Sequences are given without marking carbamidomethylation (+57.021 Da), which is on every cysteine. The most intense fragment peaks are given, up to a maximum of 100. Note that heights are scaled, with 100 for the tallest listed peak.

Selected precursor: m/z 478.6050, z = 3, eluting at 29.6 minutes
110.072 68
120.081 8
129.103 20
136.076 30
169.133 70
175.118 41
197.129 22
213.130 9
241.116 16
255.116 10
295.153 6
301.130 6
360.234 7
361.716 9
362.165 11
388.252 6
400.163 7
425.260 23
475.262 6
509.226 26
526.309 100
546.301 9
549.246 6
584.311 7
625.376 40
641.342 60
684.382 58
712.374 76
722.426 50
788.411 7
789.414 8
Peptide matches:
* LRDAAGGAPVTLHR, very high
Mods: none
Calculated monoisotopic mass: 1432.7899 Da
Mass error: +2.3 ppm
Matched intensity: 77%
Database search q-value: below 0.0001
From protein: PF03932 family protein CutC (cutC, A0AAJ5VAC6)
Order not shown by the fragments: L1-G6, L12-H13
Assignments:
y1	175.12
y3	425.26
y4	526.31
y5	625.38
y6	722.43
y6++	361.72
b6	584.31
b7	641.34
b8	712.37
y2-NH3	295.15
a8	684.38
internal PV-CO	169.13
internal PV	197.13
H immonium	110.07

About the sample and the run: Sample from Microbacterium sp. The sample: strain: Viu2A. Peptides were produced with trypsin as the protease. Instrument for these spectra: Q Exactive HF.